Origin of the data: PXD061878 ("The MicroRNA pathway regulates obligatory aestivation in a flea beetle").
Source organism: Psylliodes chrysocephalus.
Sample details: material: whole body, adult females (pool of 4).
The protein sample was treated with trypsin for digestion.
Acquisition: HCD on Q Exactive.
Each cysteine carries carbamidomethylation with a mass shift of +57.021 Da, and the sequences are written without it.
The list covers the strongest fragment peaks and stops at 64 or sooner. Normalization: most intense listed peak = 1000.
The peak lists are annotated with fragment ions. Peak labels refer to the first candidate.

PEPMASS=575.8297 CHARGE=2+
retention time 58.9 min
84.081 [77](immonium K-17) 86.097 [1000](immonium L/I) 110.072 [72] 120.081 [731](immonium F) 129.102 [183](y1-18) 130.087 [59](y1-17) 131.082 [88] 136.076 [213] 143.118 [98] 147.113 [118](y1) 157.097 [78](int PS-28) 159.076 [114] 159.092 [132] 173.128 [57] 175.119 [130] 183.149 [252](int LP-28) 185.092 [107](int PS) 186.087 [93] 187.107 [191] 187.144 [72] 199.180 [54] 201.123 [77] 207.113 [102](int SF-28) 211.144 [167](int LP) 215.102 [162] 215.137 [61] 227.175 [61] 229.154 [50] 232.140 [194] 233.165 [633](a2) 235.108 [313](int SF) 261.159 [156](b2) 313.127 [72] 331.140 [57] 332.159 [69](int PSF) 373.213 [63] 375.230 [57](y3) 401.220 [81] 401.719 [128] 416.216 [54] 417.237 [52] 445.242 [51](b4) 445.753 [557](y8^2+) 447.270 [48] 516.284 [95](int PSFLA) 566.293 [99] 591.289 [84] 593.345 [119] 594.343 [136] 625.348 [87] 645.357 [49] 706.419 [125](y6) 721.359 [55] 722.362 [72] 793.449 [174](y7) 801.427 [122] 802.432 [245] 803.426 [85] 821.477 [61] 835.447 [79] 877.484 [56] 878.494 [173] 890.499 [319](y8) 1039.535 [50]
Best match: FLPSFLAVEK - high
PTMs: none | Formula: C57H87N11O14 | Calculated mass: 1149.6434 Da | Explained intensity: 57% | Protein: N(4)-(beta-N-acetylglucosaminyl)-L-asparaginase (PSYICH_LOCUS6626, A0A9P0GEB3) | Observed mass: 1149.645 Da | Order not fixed by the main ion series: F1-L2, F5-A7, V8-E9